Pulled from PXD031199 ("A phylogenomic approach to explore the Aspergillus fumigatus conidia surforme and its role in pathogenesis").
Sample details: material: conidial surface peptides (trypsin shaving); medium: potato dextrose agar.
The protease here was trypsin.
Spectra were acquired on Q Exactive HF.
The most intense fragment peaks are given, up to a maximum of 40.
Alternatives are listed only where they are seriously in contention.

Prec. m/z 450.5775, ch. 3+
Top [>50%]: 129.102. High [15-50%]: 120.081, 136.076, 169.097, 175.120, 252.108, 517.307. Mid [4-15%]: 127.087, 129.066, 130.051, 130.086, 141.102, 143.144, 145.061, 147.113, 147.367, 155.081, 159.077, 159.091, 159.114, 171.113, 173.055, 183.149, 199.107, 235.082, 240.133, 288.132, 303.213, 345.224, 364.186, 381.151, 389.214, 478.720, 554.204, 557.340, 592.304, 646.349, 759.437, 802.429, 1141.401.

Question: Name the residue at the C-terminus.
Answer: R, that is, arginine.

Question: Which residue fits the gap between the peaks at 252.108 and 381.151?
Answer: Gap: 129.043 | Match: glutamate (E) | Residue mass: 129.043

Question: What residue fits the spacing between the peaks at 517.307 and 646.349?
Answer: The match is glutamate (E): gap 129.042, residue mass 129.043.

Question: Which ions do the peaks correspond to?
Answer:
175.120: y1+
389.214: y3+
517.307: y4+
646.349: y5+
759.437: y6+
252.108: b2+
381.151: b3+
235.082: b2-NH3+

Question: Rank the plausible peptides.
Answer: NHEPLLEKVDR (confidence 99%)

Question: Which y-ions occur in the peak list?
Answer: y1, y3, y4, y5 and y6.